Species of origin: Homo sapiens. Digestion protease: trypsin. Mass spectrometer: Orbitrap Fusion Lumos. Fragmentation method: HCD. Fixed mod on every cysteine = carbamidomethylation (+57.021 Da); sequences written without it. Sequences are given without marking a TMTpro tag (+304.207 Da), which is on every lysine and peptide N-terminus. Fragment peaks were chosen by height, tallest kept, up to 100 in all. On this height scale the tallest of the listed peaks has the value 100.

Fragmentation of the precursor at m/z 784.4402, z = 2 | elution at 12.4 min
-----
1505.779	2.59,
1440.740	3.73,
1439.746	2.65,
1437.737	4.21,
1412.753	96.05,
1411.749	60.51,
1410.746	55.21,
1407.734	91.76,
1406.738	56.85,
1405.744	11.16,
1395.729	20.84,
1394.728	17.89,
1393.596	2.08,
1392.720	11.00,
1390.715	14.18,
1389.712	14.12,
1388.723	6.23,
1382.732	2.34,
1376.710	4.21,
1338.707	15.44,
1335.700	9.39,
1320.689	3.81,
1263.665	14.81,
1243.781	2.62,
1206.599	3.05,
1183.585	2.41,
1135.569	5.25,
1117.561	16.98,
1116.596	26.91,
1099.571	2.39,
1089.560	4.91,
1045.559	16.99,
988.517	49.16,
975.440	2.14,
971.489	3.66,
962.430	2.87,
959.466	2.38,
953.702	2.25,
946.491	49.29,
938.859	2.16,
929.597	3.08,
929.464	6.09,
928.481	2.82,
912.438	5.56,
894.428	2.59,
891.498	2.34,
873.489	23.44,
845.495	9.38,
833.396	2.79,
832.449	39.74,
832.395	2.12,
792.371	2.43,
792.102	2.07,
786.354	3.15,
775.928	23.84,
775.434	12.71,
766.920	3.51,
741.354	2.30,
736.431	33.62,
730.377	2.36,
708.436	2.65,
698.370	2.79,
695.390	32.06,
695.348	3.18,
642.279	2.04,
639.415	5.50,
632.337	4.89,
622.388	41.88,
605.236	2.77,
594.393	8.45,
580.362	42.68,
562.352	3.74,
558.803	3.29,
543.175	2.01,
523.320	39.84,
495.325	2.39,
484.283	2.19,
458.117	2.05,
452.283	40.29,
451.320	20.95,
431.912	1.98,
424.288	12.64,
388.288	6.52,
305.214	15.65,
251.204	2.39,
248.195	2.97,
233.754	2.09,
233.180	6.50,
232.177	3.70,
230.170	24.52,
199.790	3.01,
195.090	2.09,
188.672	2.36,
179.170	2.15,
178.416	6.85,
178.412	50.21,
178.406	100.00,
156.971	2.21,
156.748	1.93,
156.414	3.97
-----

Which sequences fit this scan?
FAVNHDEK
Estimated confidence: 0.99

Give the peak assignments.
305.214 tag ion, 424.288 a1, 451.320 y1, 452.283 b1, 495.325 a2, 523.320 b2, 558.803 y7++, 562.352 y2-H2O, 580.362 y2, 594.393 a3, 622.388 b3, 695.390 y3, 708.436 a4, 736.431 b4, 775.434 precursor-H2O++, 775.928 precursor-NH3++, 832.449 y4, 845.495 a5, 873.489 b5, 928.481 y5-H2O, 929.464 y5-NH3, 946.491 y5, 971.489 b6-NH3, 988.517 b6, 1045.559 y6, 1089.560 a7, 1116.596 y7, 1117.561 b7

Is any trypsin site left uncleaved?
None were missed.

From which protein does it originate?
Rho GTPase-activating protein 12 (ARHGAP12, Q8IWW6), residues 705 to 712.

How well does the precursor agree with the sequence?
Using the theoretical m/z of 784.4398, one obtains an error of +0.5 ppm.

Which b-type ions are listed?
b1, b2, b3, b4, b5, b6 and b7.